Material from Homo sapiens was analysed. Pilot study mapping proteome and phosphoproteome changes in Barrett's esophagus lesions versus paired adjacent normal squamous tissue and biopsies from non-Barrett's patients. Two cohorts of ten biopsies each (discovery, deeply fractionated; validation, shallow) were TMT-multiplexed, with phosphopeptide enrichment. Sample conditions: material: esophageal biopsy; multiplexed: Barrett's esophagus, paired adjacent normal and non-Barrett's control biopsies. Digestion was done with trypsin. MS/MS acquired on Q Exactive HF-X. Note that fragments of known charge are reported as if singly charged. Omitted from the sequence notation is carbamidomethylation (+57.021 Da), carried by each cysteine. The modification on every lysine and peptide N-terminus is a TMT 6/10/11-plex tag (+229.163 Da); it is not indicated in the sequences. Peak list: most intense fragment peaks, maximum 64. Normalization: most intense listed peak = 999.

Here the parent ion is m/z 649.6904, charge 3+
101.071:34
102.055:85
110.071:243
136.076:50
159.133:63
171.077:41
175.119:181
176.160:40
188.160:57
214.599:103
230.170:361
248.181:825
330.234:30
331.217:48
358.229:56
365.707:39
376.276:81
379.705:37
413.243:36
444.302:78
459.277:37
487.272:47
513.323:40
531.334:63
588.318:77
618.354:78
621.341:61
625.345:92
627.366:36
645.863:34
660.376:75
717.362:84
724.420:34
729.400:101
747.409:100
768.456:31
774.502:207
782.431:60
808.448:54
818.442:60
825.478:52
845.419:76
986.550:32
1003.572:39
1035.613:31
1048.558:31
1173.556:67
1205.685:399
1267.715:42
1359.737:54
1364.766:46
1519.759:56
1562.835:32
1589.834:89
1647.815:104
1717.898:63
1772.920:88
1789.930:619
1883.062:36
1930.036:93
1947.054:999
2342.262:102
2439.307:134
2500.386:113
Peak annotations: 175.119: y1+ +R, 331.217: y3++ +KE, 774.502: y4+ +L, 1003.572: y6+ +ND, 1359.737: y9+ +EQV, 1589.834: y11+ +TE, 358.229: b1+ +Q, 459.277: b2+ +T, 588.318: b3+ +E, 717.362: b4+ +E, 845.419: b5+ +Q, 1173.556: b8+ +VND, 986.550: y6-NH3+, 330.234: a1+, 1947.054: precursor+, 101.071: Imm-Q, 102.055: Imm-E, 230.170: cleaved tag
Leading candidate: QTEEQVNDLKER
Reliability: firm
Could also be: n/a
Mods: only the fixed ones | Chemical formula: C76[13C]8H141N21[15N]2O29 | Observed mass: 1946.049 Da